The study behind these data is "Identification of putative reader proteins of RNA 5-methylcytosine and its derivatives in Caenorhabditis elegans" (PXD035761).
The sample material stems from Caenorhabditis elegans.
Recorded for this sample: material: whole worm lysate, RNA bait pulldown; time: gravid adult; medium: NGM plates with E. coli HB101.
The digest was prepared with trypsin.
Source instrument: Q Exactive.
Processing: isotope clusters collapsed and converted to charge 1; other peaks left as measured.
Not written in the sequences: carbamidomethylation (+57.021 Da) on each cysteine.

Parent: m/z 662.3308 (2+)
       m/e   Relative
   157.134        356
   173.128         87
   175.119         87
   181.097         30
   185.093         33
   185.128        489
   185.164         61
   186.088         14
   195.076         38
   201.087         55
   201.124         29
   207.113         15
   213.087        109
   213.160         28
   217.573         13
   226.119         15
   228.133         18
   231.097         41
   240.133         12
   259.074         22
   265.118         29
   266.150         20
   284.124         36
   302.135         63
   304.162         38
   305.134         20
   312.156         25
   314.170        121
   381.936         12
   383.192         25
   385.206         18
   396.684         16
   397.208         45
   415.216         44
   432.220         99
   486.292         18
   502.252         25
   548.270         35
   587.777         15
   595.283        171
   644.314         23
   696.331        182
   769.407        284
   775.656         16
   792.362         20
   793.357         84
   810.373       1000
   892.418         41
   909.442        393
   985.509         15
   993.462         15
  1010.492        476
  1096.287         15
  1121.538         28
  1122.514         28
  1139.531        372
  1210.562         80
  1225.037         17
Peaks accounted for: 175.119 (y1), 304.162 (y2), 432.220 (y3), 595.283 (y4), 696.331 (y5), 810.373 (y6), 909.442 (y7), 1010.492 (y8), 1139.531 (y9), 1210.562 (y10), 185.128 (b2), 314.170 (b3), 415.216 (b4), 792.362 (y6-H2O), 396.684 (y6-H2O++), 892.418 (y7-NH3), 993.462 (y8-NH3), 1122.514 (y9-NH3), 397.208 (b4-H2O), 157.134 (a2), 173.128 (internal-TV-CO), 201.087 (internal-AE), 201.124 (internal-TV), 213.087 (internal-ET-H2O), 231.097 (internal-ET), 265.118 (internal-TY), 284.124 (internal-AET-H2O), 302.135 (internal-AET)
Candidates:
  LAETVNTYQER [0.99]
Modified residues: none
Chemical formula: C56H90N16O21
Calculated mass: 1322.6466 Da
Source protein: Dynein heavy chain, cytoplasmic (dhc-1, Q19020)
Location: 815-825
Observed mass: 1322.647 Da
Stretches of unproven order: none